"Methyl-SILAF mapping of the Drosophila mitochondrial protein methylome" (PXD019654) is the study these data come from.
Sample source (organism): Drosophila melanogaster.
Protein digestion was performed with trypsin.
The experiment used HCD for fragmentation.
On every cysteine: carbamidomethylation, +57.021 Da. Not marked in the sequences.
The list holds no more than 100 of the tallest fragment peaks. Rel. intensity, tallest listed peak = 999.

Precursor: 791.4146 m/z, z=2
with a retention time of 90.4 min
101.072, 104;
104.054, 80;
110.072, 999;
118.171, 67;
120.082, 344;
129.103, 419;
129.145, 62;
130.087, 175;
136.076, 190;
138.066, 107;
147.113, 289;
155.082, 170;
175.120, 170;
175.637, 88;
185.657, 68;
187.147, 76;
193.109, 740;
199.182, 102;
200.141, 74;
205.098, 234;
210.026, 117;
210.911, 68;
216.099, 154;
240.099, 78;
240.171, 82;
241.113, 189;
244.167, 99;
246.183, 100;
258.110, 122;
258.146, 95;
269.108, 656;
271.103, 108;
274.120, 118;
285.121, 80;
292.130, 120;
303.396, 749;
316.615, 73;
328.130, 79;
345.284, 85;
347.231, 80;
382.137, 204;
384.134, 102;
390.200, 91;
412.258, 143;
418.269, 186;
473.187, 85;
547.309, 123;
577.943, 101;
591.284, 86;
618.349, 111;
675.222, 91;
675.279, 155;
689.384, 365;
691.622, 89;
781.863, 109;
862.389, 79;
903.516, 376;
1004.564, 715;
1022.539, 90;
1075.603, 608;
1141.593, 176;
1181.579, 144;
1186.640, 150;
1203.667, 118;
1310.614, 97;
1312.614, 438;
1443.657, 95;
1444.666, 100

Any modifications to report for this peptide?
No.

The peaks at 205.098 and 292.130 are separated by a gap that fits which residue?
Difference 87.032, in line with serine (S) (residue mass 87.032).

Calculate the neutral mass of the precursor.
First m/z − 1.00728, then × 2: 1580.815 Da.

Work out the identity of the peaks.
147.113: y1 +K
246.183: y2 +V
347.231: y3 +T
418.269: y4 +A
547.309: y5 +E
618.349: y6 +A
689.384: y7 +A
903.516: y9 +LT
1004.564: y10 +T
1075.603: y11 +A
1203.667: y12 +Q
205.098: b2 +FG
292.130: b3 +S
129.103: y1-H2O
130.087: y1-NH3
1186.640: y12-NH3
274.120: b3-H2O
101.072: imm(Q)
120.082: imm(F)

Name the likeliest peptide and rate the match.
FGSSQATLTAAEATVK, probability 0.99

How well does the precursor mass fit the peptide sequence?
Calc. m/z 791.4096, error +6.3 ppm.

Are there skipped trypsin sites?
No site was missed.

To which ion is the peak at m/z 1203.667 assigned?
m/z 1203.667 = y12; the last 12 residues (QATLTAAEATVK), charge 1+.